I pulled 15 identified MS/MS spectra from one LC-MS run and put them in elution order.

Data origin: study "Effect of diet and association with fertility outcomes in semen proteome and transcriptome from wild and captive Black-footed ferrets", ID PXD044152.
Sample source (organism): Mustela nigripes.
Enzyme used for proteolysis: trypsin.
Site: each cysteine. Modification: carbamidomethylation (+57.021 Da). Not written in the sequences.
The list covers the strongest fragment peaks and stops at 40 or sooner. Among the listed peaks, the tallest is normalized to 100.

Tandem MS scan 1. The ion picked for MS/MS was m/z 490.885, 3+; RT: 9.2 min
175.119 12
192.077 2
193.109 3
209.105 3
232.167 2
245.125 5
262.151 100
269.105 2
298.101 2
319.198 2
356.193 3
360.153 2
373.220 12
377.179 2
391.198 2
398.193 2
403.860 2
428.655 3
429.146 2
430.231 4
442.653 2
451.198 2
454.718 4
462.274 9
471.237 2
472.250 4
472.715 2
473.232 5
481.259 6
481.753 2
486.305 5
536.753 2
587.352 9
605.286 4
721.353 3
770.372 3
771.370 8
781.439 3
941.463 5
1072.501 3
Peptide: TCHMCGHTLPTR [99%]
Formula: C58H95N21O18S3 | Explained intensity: 25% | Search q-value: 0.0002 | Measured neutral mass: 1469.633 Da
Peak identities: y1 +R (175.119) | y3 +PT (373.220) | y4 +L (486.305) | y5 +T (587.352) | y7 +GH (781.439) | y8 +C (941.463) | y8^2+ (471.237) | y9 +M (1072.501) | y9^2+ (536.753) | y10^2+ +H (605.286) | y10^3+ (403.860) | b7^2+ (442.653) | y3-NH3 (356.193)

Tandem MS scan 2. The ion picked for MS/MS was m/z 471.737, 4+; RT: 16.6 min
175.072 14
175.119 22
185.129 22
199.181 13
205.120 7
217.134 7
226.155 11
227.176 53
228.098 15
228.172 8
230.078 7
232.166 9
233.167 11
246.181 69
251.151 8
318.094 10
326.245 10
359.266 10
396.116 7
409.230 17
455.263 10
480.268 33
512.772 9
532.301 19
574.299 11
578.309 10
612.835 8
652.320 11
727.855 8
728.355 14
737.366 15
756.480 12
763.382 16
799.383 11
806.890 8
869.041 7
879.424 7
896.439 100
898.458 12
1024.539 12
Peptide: LASSADDSLKPFGDAPHR [99%]
Formula: C81H126N24O28 | Explained intensity: 51% | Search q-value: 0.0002 | Measured neutral mass: 1882.919 Da
Peak identities: y1 +R (175.119) | y3 +PH (409.230) | y3^2+ (205.120) | y4 +A (480.268) | y6 +GD (652.320) | y7 +F (799.383) | y8 +P (896.439) | y9 +K (1024.539) | y9^2+ (512.772) | y11^2+ +SL (612.835) | y13^2+ +DD (727.855) | y14^2+ +A (763.382) | y15^2+ +S (806.890) | b2 +LA (185.129) | y8-NH3 (879.424) | internal SS (175.072) | internal KP (226.155) | internal DDS (318.094) | y13^2+ isotope (728.355)

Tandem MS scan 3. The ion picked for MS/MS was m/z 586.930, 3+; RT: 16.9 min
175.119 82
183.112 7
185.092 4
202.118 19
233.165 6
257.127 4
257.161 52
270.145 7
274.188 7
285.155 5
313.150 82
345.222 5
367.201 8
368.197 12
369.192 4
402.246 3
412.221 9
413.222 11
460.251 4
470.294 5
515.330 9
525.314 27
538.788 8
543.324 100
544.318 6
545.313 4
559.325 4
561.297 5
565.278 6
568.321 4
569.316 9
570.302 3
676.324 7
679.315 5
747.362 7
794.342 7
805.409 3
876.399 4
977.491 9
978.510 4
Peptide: KLEVYGDCDNFQDR [90%]
Formula: C74H111N21O27S | Explained intensity: 19% | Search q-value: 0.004 | Measured neutral mass: 1757.768 Da
Peak identities: y1 +R (175.119) | y4 +FQD (565.278) | y5 +N (679.315) | y6 +D (794.342) | b4 (470.294) | b7 +YGD (805.409)

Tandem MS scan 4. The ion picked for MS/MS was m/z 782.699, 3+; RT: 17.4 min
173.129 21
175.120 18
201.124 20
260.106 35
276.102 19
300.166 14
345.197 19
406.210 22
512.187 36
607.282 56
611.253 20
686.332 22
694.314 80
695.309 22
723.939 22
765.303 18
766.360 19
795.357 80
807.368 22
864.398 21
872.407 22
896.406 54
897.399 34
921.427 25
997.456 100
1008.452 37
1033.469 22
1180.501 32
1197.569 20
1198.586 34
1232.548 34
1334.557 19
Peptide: MAGLTSSGGNSSVTVTTTSSNSSGR [90%]
Formula: C90H156N30O41S | Explained intensity: 53% | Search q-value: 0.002 | Measured neutral mass: 2345.075 Da
Peak identities: y1 +R (175.120) | y4 +SSG (406.210) | y6 +SN (607.282) | y7 +S (694.314) | y8 +T (795.357) | y9 +T (896.406) | y10 +T (997.456) | y12 +TV (1197.569) | b3 +MAG (260.106) | b14-H2O (1232.548) | internal VT-CO (173.129) | internal VT (201.124)

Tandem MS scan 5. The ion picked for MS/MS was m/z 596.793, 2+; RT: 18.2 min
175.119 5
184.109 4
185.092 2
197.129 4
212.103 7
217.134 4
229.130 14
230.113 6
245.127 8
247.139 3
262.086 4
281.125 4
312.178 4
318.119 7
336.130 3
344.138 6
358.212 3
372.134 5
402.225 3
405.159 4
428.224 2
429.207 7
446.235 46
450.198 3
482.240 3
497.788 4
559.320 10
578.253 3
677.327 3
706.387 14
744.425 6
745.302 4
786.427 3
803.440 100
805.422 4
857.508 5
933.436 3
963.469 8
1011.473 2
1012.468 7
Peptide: AGTCPFIPSSR [99%]
Formula: C51H81N15O16S | Explained intensity: 71% | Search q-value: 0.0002 | Measured neutral mass: 1191.571 Da
Peak identities: y1 +R (175.119) | y4 +PSS (446.235) | y5 +I (559.320) | y6 +F (706.387) | y7 +P (803.440) | y7^2+ (402.225) | y8 +C (963.469) | y8^2+ (482.240) | b3 +AGT (230.113) | y2-NH3 (245.127) | y4-H2O (428.224) | y4-NH3 (429.207) | b3-H2O (212.103) | b4-H2O (372.134) | internal PS (185.092) | internal TC (262.086) | internal PFI (358.212) | internal CPF (405.159)

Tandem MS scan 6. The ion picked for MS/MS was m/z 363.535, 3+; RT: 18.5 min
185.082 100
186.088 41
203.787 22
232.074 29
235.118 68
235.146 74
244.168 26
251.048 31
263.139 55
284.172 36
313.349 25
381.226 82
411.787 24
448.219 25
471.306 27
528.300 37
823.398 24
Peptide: YVANIFPHK [99%]
Formula: C53H77N13O12 | Explained intensity: 52% | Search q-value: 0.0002 | Measured neutral mass: 1087.583 Da
Peak identities: y2 +HK (284.172) | y3 +P (381.226) | b2 +YV (263.139) | b4 +AN (448.219) | a2 (235.146) | internal AN (186.088) | internal PH (235.118)

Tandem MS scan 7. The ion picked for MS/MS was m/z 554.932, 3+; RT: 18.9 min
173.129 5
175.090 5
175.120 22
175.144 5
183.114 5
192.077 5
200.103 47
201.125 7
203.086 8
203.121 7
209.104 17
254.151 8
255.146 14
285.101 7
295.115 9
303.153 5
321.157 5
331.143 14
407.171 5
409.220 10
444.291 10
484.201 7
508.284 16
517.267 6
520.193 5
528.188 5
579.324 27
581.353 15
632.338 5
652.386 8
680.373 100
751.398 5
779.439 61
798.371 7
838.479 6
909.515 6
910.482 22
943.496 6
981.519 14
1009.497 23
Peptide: M[Oxidation]HENPEAWAHGIVR [90%]
Formula: C72H107N23O21S | Explained intensity: 14% | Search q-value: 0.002 | Measured neutral mass: 1661.774 Da
Peak identities: y1 +R (175.120) | y4 +GIV (444.291) | y5 +H (581.353) | y6 +A (652.386) | y7 +W (838.479) | y8 +A (909.515) | b2 +M[Oxidation]H (285.101) | b4 +EN (528.188)
Likely co-fragmented peptide: GAAMVTAVAYR (2+), giving b3 (200.103) | b4 (331.143) | y3 (409.220) | y5 (579.324) | y6 (680.373) | y7 (779.439) | y8 (910.482) | y9 (981.519)

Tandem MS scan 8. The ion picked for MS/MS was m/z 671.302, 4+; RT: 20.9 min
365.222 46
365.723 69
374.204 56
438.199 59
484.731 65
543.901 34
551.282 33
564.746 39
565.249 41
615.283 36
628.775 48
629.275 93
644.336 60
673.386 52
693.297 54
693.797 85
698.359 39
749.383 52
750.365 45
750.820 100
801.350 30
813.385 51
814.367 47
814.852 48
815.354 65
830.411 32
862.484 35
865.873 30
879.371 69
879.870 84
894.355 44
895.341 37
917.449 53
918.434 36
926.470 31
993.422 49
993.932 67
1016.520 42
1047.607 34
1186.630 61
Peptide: RPDRGEEQCQENQELDFISGM[Oxidation]K [90%]
Formula: C108H172N34O42S2 | Explained intensity: 32% | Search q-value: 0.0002 | Measured neutral mass: 2681.179 Da
Peak identities: y4 (438.199) | y5 +I (551.282) | y6 +F (698.359) | y7 +D (813.385) | y8 +L (926.470) | b8^2+ (484.731) | b9^2+ +C (564.746) | b10^2+ +Q (628.775) | b11^2+ +E (693.297) | y4-CH4SO (374.204) | y7-CH4SO (749.383) | b9^2+ isotope (565.249) | b11^2+ isotope (693.797)

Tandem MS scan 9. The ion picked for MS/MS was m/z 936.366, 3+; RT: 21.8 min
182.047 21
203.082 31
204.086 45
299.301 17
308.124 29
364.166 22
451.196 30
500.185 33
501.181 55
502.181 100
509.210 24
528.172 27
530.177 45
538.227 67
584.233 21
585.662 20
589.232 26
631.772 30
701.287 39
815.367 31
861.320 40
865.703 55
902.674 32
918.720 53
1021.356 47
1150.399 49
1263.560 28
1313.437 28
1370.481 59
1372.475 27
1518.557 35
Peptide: NKCQFHSDCIFGYECCYSSCGK [99%]
Formula: C116H167N33O39S5 | Explained intensity: 48% | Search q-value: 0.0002 | Measured neutral mass: 2806.076 Da
Peak identities: y3 +CGK (364.166) | y4 +S (451.196) | y5 +S (538.227) | y6 +Y (701.287) | y7 +C (861.320) | y8 +C (1021.356) | y9 +E (1150.399) | y10 +Y (1313.437) | y11 +G (1370.481) | b6 (815.367) | b8^2+ +SD (509.210) | b9^2+ +C (589.232) | y8-H2O^2+ (502.181)

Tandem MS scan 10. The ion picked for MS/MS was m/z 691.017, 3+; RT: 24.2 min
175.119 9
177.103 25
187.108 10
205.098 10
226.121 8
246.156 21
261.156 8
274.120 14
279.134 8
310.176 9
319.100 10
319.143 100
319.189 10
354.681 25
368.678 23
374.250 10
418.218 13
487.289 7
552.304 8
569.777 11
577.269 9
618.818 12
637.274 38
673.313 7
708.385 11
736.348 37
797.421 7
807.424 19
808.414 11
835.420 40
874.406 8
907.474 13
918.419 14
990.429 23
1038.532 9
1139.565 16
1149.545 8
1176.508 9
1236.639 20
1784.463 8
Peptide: NRHNDVVPTMAQGVIEYK [95%]
Formula: C89H143N27O28S | Explained intensity: 59% | Measured neutral mass: 2070.029 Da
Peak identities: y2 +YK (310.176) | y4 +IE (552.304) | y6 +GV (708.385) | y8 +AQ (907.474) | y9 +M (1038.532) | y10 +T (1139.565) | y11 +P (1236.639) | y11^2+ (618.818) | b5 (637.274) | b5^2+ (319.143) | b6 +V (736.348) | b6^2+ (368.678) | b7 +V (835.420) | b7^2+ (418.218) | b12-H2O^2+ (673.313) | b15-NH3^2+ (808.414) | a7 (807.424)

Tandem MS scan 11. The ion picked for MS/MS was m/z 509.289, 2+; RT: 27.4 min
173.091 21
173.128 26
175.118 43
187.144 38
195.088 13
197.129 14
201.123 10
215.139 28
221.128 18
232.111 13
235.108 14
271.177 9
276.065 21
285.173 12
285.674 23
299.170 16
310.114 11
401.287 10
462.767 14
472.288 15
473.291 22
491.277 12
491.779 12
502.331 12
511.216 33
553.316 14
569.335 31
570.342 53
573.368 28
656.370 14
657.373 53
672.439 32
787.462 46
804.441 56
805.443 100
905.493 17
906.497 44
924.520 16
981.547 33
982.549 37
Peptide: ITFSPPLSR [99%]
Formula: C47H76N12O13 | Explained intensity: 19% | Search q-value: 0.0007 | Measured neutral mass: 1016.563 Da
Peak identities: y1 +R (175.118) | y4 +PLS (472.288) | y5 +P (569.335) | y5^2+ (285.173) | y6 +S (656.370) | b2 +IT (215.139) | b2-H2O (197.129) | a2 (187.144)
Likely co-fragmented peptide: ATDCVGHDVATLLR (3+), giving b2 (173.091) | y3 (401.287) | y4 (502.331) | y5 (573.368) | y6 (672.439) | y7 (787.462) | y8 (924.520) | y9 (981.547)

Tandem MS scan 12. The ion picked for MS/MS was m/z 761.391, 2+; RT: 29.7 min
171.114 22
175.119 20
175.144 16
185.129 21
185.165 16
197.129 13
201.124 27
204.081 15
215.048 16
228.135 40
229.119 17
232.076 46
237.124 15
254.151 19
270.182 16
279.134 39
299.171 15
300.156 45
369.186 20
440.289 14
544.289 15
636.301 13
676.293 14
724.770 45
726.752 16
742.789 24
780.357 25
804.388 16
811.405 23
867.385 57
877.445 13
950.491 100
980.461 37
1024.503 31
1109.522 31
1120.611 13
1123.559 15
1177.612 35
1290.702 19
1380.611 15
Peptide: ACLGGLPSNAYSAIK [90%]
Formula: C66H108N18O21S | Explained intensity: 27% | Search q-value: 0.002 | Measured neutral mass: 1520.767 Da
Peak identities: y9 (950.491) | y11 +GL (1120.611) | y12 +G (1177.612) | y13 +L (1290.702) | b2 +AC (232.076) | a2 (204.081) | internal LGG (228.135)
Likely co-fragmented peptide: ALDIELSGSCSIEK (2+), giving b2 (185.129) | b3 (300.156) | y5 (636.301) | y7 (780.357) | y8 (867.385)

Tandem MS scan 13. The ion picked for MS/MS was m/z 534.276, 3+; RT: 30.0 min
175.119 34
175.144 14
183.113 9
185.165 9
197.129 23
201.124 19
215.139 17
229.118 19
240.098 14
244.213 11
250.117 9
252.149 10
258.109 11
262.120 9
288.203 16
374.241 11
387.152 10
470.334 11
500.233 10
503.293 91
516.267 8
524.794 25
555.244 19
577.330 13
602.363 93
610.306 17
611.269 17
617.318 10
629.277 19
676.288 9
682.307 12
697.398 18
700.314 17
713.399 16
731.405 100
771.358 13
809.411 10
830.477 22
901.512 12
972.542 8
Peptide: EIEQEAAVEVSQLR [99%]
Formula: C67H113N19O26 | Explained intensity: 71% | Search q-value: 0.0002 | Measured neutral mass: 1599.806 Da
Peak identities: y1 +R (175.119) | y2 +L (288.203) | y4 +SQ (503.293) | y4^2+ (252.149) | y5 +V (602.363) | y6 +E (731.405) | y7 +V (830.477) | y8 +A (901.512) | y9 +A (972.542) | b4 (500.233) | b5 +E (629.277) | b6 +A (700.314) | b7 +A (771.358) | y6-H2O (713.399) | b5-H2O (611.269) | b6-H2O (682.307) | a2 (215.139) | internal VE-CO (201.124) | internal VE (229.118) | internal EQ-H2O (240.098) | internal EQ (258.109) | internal EQE (387.152)

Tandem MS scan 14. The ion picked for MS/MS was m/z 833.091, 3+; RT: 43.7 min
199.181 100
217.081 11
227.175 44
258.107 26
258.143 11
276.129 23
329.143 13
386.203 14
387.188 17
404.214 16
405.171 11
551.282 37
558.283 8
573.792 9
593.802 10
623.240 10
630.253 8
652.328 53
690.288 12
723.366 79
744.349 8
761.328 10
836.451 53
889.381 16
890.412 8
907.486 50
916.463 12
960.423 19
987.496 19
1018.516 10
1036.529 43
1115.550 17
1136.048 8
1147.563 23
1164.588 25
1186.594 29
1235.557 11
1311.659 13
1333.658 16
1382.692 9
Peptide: LLSETDKEAQAFQEALATFQEK [99%]
Formula: C110H173N27O39 | Explained intensity: 85% | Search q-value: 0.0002 | Measured neutral mass: 2496.251 Da
Peak identities: y3 +QEK (404.214) | y4 +F (551.282) | y5 +T (652.328) | y6 +A (723.366) | y7 +L (836.451) | y8 +A (907.486) | y9 +E (1036.529) | y10 +Q (1164.588) | y11 +F (1311.659) | y12 +A (1382.692) | y20^2+ (1136.048) | b2 +LL (227.175) | b8 (916.463) | b9 +A (987.496) | b10 +Q (1115.550) | b10^2+ (558.283) | b11 +A (1186.594) | b11^2+ (593.802) | b12 +F (1333.658) | y2-H2O (258.143) | y3-H2O (386.203) | y3-NH3 (387.188) | y9-H2O (1018.516) | y10-NH3 (1147.563) | y10-H2O^2+ (573.792) | a2 (199.181) | internal SE (217.081) | internal QE (258.107) | internal EAQ (329.143)

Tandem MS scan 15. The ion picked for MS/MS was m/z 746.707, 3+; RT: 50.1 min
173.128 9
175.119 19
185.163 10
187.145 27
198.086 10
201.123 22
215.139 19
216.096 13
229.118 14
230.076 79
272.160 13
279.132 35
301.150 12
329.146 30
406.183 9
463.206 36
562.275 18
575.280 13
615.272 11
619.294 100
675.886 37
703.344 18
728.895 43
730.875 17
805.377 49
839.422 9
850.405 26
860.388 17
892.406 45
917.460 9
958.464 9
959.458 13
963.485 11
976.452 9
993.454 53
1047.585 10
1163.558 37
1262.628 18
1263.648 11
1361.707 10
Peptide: DNVANTYVVVGITSWGVGCAR [99%]
Formula: C97H152N28O31S | Explained intensity: 65% | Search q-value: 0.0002 | Measured neutral mass: 2237.099 Da
Peak identities: y1 +R (175.119) | y3 +CA (406.183) | y4 +G (463.206) | y5 +V (562.275) | y6 +G (619.294) | y7 +W (805.377) | y8 +S (892.406) | y9 +T (993.454) | y11 +GI (1163.558) | y12 +V (1262.628) | y13 +V (1361.707) | b2 +DN (230.076) | b3 +V (329.146) | b6 +ANT (615.272) | b9-H2O (958.464) | a3 (301.150) | internal IT-CO (187.145) | internal NT-H2O (198.086) | internal IT (215.139) | internal NT (216.096) | internal GIT (272.160)